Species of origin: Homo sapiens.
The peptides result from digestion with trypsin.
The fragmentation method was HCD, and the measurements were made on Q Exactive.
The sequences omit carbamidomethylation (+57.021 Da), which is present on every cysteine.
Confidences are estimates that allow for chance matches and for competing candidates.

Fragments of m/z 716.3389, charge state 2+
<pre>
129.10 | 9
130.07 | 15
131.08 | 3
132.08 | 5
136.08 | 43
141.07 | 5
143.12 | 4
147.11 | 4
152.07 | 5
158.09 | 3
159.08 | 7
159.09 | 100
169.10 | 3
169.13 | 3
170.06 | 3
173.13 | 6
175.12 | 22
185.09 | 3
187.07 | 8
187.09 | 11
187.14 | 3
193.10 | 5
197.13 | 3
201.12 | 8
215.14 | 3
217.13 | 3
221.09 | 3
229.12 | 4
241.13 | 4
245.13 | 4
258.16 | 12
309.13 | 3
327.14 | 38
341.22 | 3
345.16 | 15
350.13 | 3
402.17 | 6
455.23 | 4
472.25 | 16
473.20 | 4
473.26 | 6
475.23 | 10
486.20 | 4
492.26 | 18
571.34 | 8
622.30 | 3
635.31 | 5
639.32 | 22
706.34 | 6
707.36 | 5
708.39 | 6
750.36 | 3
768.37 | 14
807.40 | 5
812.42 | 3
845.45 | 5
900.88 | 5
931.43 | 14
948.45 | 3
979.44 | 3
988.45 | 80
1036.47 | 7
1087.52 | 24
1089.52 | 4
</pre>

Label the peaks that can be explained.
175.12: y1, 492.26: y4, 639.32: y5, 768.37: y6, 931.43: y7, 988.45: y8, 1087.52: y9, 159.08: b2, 345.16: b3, 158.09: y1-NH3, 475.23: y4-NH3, 622.30: y5-NH3, 750.36: y6-H2O, 141.07: b2-H2O, 327.14: b3-H2O, 131.08: a2, 193.10: internal-GY-CO, 217.13: internal-FP-CO, 221.09: internal-GY, 245.13: internal-FP, 350.13: internal-GYE, 136.08: immonium Y, 159.09: immonium W

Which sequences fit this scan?
1. GTWVGYEFPGYR (prob. 0.99)

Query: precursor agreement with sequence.
The calculated m/z is 716.3382, so the error is +0.9 ppm.